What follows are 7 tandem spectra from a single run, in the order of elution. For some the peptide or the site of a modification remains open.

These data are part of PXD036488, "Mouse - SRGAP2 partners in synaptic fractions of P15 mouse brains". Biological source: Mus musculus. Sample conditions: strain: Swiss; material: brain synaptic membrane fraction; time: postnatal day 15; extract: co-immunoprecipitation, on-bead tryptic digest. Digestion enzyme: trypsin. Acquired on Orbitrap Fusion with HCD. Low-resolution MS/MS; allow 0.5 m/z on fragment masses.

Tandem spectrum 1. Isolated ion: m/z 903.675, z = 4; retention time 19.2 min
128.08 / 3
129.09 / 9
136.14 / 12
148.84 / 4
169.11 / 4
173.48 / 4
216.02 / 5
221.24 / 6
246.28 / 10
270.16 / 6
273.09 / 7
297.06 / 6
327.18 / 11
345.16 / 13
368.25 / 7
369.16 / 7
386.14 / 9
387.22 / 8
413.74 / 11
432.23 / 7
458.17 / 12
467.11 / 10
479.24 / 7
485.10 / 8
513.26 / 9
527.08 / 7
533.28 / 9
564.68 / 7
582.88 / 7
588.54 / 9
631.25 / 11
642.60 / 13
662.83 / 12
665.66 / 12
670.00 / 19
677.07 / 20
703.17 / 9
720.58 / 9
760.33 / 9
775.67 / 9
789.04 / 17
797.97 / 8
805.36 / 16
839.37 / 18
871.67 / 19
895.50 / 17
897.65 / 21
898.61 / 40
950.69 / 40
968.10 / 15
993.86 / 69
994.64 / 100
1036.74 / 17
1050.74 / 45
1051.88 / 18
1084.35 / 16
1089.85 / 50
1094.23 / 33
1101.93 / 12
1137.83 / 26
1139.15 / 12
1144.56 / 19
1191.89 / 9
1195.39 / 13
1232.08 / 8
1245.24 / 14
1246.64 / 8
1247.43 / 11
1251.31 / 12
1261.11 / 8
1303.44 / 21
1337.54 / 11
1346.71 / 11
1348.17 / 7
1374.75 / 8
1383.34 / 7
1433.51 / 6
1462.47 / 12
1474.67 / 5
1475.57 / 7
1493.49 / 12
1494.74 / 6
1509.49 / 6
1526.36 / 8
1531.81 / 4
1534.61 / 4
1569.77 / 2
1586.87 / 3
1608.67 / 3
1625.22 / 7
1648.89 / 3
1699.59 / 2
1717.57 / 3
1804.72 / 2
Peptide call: SGTVSAGQGSSSSEDSSISSDETDVEVKSPAKPAQAK via the M+1 peak 0.85
PTMs: none
Backbone bonds with an ion: 17 of 36
Protein's organism: Mus musculus
Assigned peaks: y6 at 642.60 | y9 +SPA at 897.65 | y10²⁺ +K at 513.26 | y13²⁺ +VEV at 677.07 | y18²⁺ at 950.69 | y19²⁺ +S at 993.86 | y20²⁺ +I at 1050.74 | y21²⁺ +S at 1094.23 | y22²⁺ +S at 1137.83 | y23²⁺ +D at 1195.39 | y25²⁺ +SE at 1303.44 | y26²⁺ +S at 1346.71 | y29²⁺ +GSS at 1462.47 | y30²⁺ +Q at 1526.36 | y33³⁺ +SAG at 1089.85 | b3 +SGT at 246.28 | b4 +V at 345.16 | b5 +S at 432.23 | b15 at 1337.54 | y1-H2O at 129.09 | b4-H2O at 327.18 | b6-H2O at 485.10 | b17-H2O at 1493.49

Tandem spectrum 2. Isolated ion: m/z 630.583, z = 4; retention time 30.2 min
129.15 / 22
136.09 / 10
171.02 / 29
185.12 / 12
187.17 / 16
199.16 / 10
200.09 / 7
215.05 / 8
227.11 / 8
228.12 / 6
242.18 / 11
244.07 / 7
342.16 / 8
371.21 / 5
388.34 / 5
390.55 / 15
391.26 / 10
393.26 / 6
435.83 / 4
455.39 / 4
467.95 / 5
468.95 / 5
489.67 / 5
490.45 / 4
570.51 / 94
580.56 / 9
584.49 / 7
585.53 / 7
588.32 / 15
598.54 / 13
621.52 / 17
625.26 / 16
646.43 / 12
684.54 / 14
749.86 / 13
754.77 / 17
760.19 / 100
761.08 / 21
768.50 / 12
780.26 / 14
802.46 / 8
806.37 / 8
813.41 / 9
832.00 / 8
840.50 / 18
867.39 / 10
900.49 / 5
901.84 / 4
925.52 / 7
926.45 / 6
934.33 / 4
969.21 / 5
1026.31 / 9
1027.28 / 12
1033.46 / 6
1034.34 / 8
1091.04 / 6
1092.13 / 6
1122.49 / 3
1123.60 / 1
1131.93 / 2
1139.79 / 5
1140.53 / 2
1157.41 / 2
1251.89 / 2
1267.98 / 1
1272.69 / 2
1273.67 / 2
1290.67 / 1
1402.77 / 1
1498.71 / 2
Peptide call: LGAPEN[Deamidated]SGISTLERGQKPPPTPSGK 0.80; or LGAPENSGISTLERGQ[Deamidated]KPPPTPSGK 0.05
Protein's organism: Mus musculus
Assigned peaks (top candidate): y4 at 388.34 | y7²⁺ +PPT at 342.16 | y8 +P at 780.26 | y8²⁺ at 390.55 | y12²⁺ at 625.26 | y17³⁺ at 598.54 | y18²⁺ +G at 925.52 | y19²⁺ +S at 969.21 | y19³⁺ at 646.43 | y20²⁺ +N[Deamidated] at 1026.31 | y21²⁺ +E at 1091.04 | y22²⁺ +P at 1139.79 | y22³⁺ at 760.19 | b2 +LG at 171.02 | b3 +A at 242.18 | b16²⁺ at 806.37 | y1-H2O at 129.15 | y2-NH3 at 187.17 | y4-NH3 at 371.21 | y16²⁺ or b9 at 840.50

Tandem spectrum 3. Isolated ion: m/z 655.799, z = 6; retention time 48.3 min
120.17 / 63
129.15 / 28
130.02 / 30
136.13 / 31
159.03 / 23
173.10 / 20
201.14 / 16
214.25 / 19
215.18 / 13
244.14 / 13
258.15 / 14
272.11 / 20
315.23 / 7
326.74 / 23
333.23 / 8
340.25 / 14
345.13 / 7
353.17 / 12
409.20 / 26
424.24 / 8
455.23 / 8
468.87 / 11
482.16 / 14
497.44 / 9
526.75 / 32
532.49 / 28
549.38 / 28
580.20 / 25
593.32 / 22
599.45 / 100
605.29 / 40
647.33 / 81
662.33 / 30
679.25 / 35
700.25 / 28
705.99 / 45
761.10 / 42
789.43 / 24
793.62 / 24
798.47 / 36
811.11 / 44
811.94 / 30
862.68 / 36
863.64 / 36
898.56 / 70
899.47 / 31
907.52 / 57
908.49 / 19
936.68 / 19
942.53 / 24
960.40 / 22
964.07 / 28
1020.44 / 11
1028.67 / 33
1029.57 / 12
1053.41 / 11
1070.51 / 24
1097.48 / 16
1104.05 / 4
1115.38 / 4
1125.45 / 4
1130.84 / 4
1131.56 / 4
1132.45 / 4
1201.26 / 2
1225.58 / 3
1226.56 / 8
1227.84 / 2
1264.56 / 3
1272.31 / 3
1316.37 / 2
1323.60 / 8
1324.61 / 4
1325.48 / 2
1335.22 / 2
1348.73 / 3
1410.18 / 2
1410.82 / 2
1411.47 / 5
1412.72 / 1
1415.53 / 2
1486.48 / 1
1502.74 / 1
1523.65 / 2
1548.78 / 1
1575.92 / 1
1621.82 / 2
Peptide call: SRTPVQDHRSEQSSMSIEFGQESPEHSFAMDFSR via the M+3 peak 0.90
PTMs: none
Backbone bonds with an ion: 13 of 33
Protein's organism: Mus musculus
Assigned peaks: y3 +FSR at 409.20 | y8 at 960.40 | y9 +H at 1097.48 | y9²⁺ at 549.38 | y10 +E at 1226.56 | y11 +P at 1323.60 | y11²⁺ at 662.33 | y16²⁺ at 936.68 | b2 +SR at 244.14 | b3 +T at 345.13 | b3²⁺ at 173.10 | b11²⁺ at 647.33 | b14²⁺ +QSS at 798.47 | b16²⁺ +MS at 907.52 | b17²⁺ +I at 964.07 | b18²⁺ +E at 1028.67 | b20²⁺ +FG at 1130.84 | y8-H2O at 942.53 | y21-H2O²⁺ at 1201.26 | b4-H2O at 424.24 | imm. F at 120.17 | y11 isotope at 1324.61

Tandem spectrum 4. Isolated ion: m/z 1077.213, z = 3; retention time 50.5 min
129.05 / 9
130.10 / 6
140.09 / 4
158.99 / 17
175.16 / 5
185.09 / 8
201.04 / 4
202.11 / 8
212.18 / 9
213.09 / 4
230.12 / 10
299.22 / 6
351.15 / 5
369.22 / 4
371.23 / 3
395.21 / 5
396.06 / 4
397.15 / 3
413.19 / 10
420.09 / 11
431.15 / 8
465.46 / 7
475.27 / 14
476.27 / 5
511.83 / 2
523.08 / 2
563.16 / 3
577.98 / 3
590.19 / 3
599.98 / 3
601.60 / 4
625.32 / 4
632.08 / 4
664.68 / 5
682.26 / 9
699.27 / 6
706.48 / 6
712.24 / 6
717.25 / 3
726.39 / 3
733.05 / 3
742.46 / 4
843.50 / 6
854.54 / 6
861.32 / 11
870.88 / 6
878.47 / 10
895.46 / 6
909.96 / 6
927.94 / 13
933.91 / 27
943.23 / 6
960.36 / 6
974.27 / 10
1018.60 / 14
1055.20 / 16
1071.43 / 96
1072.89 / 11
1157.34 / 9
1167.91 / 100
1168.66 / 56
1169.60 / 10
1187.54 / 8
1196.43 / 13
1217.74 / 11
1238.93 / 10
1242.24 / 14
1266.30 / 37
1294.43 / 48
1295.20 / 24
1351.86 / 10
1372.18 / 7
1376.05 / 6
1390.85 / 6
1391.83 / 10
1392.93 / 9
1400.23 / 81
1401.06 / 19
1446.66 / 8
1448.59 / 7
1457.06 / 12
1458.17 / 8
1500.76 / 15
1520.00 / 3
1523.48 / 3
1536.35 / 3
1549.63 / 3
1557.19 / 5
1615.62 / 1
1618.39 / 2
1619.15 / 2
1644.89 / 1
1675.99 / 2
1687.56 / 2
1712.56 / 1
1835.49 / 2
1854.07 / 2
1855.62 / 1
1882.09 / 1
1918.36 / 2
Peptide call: QTSNPNGPVPQYQ[Deamidated]TTTRVGSPLTLTDAQTR 0.40; or QTSNPNGPVPQ[Deamidated]YQTTTRVGSPLTLTDAQTR 0.35
Assigned peaks (top candidate): y1 +R at 175.16 | y4 +AQT at 475.27 | y5 +D at 590.19 | y9 at 1018.60 | y18²⁺ at 974.27 | y21²⁺ +PQY at 1167.91 | y22²⁺ +V at 1217.74 | y23²⁺ +P at 1266.30 | y24²⁺ +G at 1294.43 | y25²⁺ +N at 1351.86 | y26²⁺ +P at 1400.23 | y26³⁺ at 933.91 | y27²⁺ +N at 1457.06 | y28²⁺ +S at 1500.76 | b2 +QT at 230.12 | b3²⁺ +S at 158.99 | b4 +N at 431.15 | b7 +PNG at 699.27 | b9 +PV at 895.46 | b2-H2O at 212.18 | b3-H2O at 299.22 | b4-H2O at 413.19 | b6-NH3 at 625.32 | b7-NH3 at 682.26 | b9-NH3 at 878.47 | a2 at 202.11 | p-H2O³⁺ at 1071.43 | y4 isotope at 476.27

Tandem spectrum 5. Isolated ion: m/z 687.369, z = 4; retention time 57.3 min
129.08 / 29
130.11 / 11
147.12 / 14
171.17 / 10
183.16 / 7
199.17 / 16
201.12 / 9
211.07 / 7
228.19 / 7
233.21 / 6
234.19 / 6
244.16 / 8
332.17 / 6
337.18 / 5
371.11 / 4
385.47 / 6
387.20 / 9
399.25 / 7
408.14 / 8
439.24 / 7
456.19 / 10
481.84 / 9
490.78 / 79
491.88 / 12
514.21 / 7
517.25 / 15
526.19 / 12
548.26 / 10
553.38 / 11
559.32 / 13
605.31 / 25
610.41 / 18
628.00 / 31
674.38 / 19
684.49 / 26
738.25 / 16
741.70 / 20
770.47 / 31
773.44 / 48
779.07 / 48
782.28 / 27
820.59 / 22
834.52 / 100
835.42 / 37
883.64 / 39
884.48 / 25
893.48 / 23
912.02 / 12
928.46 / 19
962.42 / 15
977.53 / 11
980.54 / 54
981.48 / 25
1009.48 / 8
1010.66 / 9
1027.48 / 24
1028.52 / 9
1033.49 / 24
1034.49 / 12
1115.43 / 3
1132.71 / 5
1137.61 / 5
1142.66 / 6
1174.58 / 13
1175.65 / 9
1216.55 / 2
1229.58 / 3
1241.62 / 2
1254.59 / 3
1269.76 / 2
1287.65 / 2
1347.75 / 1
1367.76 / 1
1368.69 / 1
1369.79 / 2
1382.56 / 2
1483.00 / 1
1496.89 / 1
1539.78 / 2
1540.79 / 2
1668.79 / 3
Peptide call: LSTHSPFRTLNIN[Deamidated]GQVPTGDGPPLVK 0.95
PTMs: deamidation on N13
Backbone bonds with an ion: 15 of 25
Protein's organism: Mus musculus
Assigned peaks: y1 +K at 147.12 | y4 +PLV at 456.19 | y5 +P at 553.38 | y6 +G at 610.41 | y8 +GD at 782.28 | y9 +T at 883.64 | y10 +P at 980.54 | y10²⁺ at 490.78 | b2 +LS at 201.12 | b4 +TH at 439.24 | b5 +S at 526.19 | b9 at 1027.48 | b11 +LN at 1254.59 | b11²⁺ at 628.00 | b12 +I at 1367.76 | b12²⁺ at 684.49 | b14 +N[Deamidated]G at 1539.78 | b15²⁺ +Q at 834.52 | y1-H2O at 129.08 | y2-H2O at 228.19 | y10-H2O at 962.42 | b2-H2O at 183.16 | b6-H2O at 605.31 | b9-H2O at 1009.48 | b9-NH3 at 1010.66 | y15-H2O²⁺ or y15-NH3²⁺ at 738.25 | b7 or b14²⁺ at 770.47 | y9 isotope at 884.48 | y10 isotope at 981.48 | b9 isotope at 1028.52 | b12 isotope at 1368.69 | b14 isotope at 1540.79

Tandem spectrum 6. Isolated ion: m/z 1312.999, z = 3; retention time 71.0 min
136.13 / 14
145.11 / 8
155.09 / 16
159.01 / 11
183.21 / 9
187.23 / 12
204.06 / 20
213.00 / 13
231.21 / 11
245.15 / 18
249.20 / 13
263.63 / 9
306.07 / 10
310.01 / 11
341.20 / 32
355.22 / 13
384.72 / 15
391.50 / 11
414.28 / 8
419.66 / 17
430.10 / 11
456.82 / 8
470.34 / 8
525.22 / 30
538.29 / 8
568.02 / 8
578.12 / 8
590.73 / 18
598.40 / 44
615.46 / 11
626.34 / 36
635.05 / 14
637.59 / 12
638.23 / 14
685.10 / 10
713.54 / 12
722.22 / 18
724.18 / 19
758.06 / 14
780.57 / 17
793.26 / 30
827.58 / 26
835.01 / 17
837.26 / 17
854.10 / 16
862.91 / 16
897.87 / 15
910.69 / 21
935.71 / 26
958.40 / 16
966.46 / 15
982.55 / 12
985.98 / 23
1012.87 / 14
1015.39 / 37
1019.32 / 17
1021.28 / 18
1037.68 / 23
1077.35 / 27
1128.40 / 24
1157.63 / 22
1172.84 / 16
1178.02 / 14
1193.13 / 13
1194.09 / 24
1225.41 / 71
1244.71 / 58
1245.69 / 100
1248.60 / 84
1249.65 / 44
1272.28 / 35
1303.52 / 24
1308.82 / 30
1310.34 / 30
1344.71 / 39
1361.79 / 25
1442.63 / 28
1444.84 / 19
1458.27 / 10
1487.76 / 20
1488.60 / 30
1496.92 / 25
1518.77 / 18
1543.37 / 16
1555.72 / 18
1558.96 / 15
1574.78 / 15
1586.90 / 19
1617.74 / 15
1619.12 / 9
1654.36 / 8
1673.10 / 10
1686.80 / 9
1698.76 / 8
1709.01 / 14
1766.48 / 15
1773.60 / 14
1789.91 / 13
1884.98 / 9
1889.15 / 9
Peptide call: IPQEPRPSPEGDPSPPPPPTPM[Oxidation]SALVPDTPPDTPPALK via the M+1 peak 0.50
Assigned peaks: y5 at 525.22 | y6 +T at 626.34 | y8²⁺ +PD at 419.66 | y9 +P at 935.71 | y12 +PDT at 1248.60 | y19²⁺ at 982.55 | y22²⁺ +PPP at 1128.40 | y24²⁺ +PP at 1225.41 | y33²⁺ at 1686.80 | b12 at 1303.52 | b14 +PS at 1487.76 | b15²⁺ +P at 793.26 | b20²⁺ at 1037.68 | b26²⁺ at 1344.71 | a2 at 183.21 | b23-H2O²⁺ or y35-H2O³⁺ at 1194.09 | y12 isotope at 1249.65

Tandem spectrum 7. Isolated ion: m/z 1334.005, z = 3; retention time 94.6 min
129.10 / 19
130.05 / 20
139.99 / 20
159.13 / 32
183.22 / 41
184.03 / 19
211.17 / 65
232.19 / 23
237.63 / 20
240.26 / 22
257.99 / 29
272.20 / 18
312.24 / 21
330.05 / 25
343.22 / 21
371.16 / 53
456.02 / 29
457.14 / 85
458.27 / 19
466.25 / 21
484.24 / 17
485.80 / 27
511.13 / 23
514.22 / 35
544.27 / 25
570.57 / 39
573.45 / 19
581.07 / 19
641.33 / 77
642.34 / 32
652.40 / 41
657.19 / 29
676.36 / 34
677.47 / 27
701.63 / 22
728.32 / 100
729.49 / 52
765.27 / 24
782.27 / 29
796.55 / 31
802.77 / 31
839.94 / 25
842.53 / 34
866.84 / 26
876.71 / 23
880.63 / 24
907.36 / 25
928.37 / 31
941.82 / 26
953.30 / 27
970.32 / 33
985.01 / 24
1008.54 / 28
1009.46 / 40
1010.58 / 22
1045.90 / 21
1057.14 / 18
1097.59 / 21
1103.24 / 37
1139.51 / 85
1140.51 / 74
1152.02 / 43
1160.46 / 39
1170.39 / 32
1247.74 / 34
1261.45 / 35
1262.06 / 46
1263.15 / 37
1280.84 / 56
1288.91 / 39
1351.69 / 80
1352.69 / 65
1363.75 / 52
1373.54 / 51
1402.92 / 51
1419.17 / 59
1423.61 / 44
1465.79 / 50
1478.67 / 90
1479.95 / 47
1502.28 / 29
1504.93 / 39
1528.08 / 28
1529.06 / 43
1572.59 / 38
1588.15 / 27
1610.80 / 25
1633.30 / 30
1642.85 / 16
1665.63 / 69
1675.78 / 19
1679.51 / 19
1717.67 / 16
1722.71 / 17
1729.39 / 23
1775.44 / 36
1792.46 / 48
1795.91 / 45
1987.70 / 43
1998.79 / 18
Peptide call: SLGLLPALRLETVDPGGGGSWGADQEAPDPNSLSPSPQGR via the M+1 peak 0.95
PTMs: none
Backbone bonds with an ion: 18 of 39
Protein's organism: Mus musculus
Assigned peaks: y2 +GR at 232.19 | y4 +PQ at 457.14 | y5 +S at 544.27 | y6 +P at 641.33 | y7 +S at 728.32 | y9 +SL at 928.37 | y11 +PN at 1139.51 | y13 +PD at 1351.69 | y13²⁺ at 676.36 | y26²⁺ at 1261.45 | b3 +SLG at 257.99 | b4 +L at 371.16 | b5 +L at 484.24 | b7 +PA at 652.40 | b13 at 1363.75 | b23²⁺ at 1103.24 | b24²⁺ +D at 1160.46 | b26²⁺ +QE at 1288.91 | b28²⁺ +AP at 1373.54 | y20-H2O²⁺ at 1045.90 | b5-H2O at 466.25 | a4 at 343.22 | imm. W at 159.13 | y4 isotope at 458.27 | y6 isotope at 642.34 | y7 isotope at 729.49 | y11 isotope at 1140.51 | y13 isotope at 1352.69